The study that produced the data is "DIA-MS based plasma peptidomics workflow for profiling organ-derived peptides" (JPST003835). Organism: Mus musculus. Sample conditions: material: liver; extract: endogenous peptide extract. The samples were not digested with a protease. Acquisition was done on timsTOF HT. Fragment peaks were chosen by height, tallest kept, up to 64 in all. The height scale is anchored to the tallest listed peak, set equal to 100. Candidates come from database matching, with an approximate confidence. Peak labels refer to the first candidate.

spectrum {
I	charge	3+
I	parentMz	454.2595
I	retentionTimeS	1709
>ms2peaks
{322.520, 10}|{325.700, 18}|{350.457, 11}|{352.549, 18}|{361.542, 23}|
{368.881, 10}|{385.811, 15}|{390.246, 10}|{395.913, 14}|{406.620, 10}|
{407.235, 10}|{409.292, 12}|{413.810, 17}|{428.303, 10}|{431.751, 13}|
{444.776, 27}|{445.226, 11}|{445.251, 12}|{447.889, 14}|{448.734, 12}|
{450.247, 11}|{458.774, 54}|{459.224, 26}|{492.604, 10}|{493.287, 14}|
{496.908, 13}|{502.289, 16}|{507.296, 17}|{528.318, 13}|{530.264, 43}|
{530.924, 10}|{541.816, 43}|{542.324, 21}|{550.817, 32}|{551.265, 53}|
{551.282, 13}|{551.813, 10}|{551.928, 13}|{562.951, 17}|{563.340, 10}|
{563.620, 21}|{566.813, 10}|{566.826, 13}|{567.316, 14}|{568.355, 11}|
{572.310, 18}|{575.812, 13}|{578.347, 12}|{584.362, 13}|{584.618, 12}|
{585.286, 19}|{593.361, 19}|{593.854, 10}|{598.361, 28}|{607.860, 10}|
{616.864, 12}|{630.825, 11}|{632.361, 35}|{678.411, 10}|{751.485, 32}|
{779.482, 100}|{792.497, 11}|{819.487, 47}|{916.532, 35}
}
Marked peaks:
445.226 y(4)
575.812 y(10)++
632.361 y(11)++ +L
779.482 b(7)
390.246 b(7)++
916.532 b(8) +H
458.774 b(8)++
507.296 b(9)++ +P
550.817 b(10)++ +S
566.813 y(10)-H2O++
541.816 b(10)-H2O++
598.361 b(11)-H2O++
751.485 a(7)
567.316 y(10)-H2O++ iso1
ID: PLARDLLHPSLE - 0.99
Molecular formula: C61H101N17O18; Precursor error: +4.1 ppm; Explained intensity: 35%; Bonds covered: 6 of 11; Taxon: Mus musculus; Precursor neutral mass: 1359.757 Da; Residues whose order the peaks leave open: A3-L7, L11-E12